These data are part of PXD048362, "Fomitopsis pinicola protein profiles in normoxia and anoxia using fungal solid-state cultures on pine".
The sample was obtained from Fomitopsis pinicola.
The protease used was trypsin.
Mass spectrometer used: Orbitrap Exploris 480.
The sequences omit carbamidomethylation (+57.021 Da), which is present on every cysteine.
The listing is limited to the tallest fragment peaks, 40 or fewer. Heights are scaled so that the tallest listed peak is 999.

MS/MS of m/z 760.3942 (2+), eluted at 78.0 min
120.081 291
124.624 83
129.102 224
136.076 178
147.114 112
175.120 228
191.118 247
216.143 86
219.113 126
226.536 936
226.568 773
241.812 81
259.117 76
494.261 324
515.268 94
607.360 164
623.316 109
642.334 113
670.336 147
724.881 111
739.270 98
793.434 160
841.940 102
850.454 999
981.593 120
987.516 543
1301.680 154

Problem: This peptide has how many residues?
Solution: It contains 14 residues.

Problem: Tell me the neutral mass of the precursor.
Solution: Neutral mass: 1518.774 Da; formula: (m/z − 1.00728) × 2.

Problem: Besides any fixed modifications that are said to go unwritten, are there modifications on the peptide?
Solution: None to report.

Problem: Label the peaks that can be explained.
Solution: 175.120 = y1 +R | 607.360 = y5 | 793.434 = y6 +W | 850.454 = y7 +G | 987.516 = y8 +H | 494.261 = y8 2+ | 1301.680 = y12 | 724.881 = y13 2+ +F | 219.113 = b2 +AF | 670.336 = b7 | 642.334 = y12-H2O 2+ | 515.268 = b6-H2O | 191.118 = a2 | 120.081 = immonium F

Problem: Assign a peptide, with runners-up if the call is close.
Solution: AFGSGLHGWAFTLR
Chance of being right: 0.99

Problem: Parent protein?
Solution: Elongation factor 2 (DAEQUDRAFT_15635, A0A165UIW9, Daedalea quercina), residues 210 to 223; the same sequence is also encoded elsewhere (other genes: 1).

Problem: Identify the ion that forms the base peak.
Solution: m/z 850.454 is y7: the last 7 residues (GWAFTLR), charge 1+.